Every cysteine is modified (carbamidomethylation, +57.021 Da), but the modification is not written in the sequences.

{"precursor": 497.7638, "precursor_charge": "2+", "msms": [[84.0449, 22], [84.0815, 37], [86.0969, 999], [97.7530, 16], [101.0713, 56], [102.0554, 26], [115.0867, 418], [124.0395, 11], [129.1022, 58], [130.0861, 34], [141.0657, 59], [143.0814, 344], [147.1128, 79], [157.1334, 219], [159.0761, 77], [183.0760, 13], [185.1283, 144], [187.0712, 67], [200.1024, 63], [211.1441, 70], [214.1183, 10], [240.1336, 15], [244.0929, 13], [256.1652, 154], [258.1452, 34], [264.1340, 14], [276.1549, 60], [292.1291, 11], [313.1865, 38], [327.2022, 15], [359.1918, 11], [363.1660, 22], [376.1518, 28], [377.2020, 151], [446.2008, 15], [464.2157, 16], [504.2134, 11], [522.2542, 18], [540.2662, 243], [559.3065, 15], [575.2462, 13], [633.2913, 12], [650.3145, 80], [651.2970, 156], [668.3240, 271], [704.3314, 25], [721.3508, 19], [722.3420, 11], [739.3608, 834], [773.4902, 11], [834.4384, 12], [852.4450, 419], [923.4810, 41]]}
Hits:
  AALAQYTEK	secure
Modifications: none
Calculated monoisotopic mass: 993.5131 Da
Precursor error: -0.1 ppm
Share of listed intensity explained: 91%
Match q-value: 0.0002
Source protein: Subtilase family protein (SAMN05444388_101751, A0A1M5H8U8)
Organism: Flavobacterium johnsoniae
Residues the ladder does not order: none
Labelled peaks: 84.04 Imm-E-H2O, 84.08 Imm-K-NH3, 86.10 Imm-L/I, 101.07 Imm-Q, 102.06 Imm-E, 115.09 a2, 129.10 y1-H2O, 130.09 y1-NH3, 143.08 b2, 147.11 y1, 157.13 int. AL-CO, 185.13 int. AL, 200.10 int. AQ, 256.17 b3, 258.15 y2-H2O, 264.13 int. QY-CO, 276.15 y2, 292.13 int. QY, 313.19 int. LAQ, 327.20 b4, 359.19 y3-H2O, 363.17 int. AQY, 377.20 y3, 464.22 int. AQYT, 522.25 y4-H2O, 540.27 y4, 650.31 y5-H2O, 651.30 y5-NH3, 668.32 y5, 721.35 y6-H2O, 739.36 y6, 834.44 y7-H2O, 852.45 y7, 923.48 y8

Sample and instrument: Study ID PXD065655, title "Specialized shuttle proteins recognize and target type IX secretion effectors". The origin of the sample is Flavobacterium johnsoniae. Sample details: strain: CJ1827 (streptomycin-resistant derivative of ATCC 17061); material: cell lysate; medium: Casitone Yeast Extract (CYE); extract: anti-GFP co-immunoprecipitation after DSSO cross-linking. Proteins were proteolysed with trypsin. Instrument | Q Exactive Plus. Fragments with a clear isotope pattern were recalculated as singly charged ions.